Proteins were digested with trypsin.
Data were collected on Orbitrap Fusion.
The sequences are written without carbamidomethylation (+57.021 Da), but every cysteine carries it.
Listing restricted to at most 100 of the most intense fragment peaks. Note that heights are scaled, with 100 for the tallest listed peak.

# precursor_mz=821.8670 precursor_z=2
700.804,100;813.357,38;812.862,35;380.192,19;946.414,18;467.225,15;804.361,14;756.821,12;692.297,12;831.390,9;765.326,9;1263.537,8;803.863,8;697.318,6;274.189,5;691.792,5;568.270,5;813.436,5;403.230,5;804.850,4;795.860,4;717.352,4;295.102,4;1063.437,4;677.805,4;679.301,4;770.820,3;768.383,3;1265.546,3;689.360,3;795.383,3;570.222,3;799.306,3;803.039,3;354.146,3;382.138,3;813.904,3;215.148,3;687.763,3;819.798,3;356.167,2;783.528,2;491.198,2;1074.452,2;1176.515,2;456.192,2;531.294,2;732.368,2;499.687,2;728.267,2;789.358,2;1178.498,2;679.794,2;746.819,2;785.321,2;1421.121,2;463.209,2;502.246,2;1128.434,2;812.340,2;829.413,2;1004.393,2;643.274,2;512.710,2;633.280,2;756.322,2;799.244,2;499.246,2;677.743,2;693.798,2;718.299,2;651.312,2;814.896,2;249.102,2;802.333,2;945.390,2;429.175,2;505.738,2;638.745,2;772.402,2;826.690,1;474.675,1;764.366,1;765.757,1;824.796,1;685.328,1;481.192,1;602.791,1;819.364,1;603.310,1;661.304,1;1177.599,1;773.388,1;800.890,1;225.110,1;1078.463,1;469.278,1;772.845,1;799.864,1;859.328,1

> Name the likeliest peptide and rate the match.
  IEHSTEDNNAEEVR (almost certain, 99%)

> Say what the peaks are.
y12^2+	700.804
parent-NH3^2+	813.357
parent-H2O^2+	812.862
b3	380.192
y8	946.414
b4	467.225
y13-NH3^2+	756.821
y12-NH3^2+	692.297
y7	831.390
y13^2+	765.326
y11	1263.537
b6	697.318
y2	274.189
y12-H2O^2+	691.792
b5	568.270
y3	403.230
y6	717.352
b6-H2O	679.301
y10	1176.515
b7	812.340
y13-H2O^2+	756.322
internal-NNAE	429.175
y5	603.310

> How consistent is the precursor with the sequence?
The error is -2.2 ppm relative to the theoretical m/z of 821.8688.

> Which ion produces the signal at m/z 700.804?
That peak, m/z 700.804, is y12^2+: the last 12 residues (HSTEDNNAEEVR), charge 2+.

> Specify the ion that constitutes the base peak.
For m/z 700.804, the assignment is y12^2+: the last 12 residues (HSTEDNNAEEVR), charge 2+.

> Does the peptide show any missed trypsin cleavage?
No.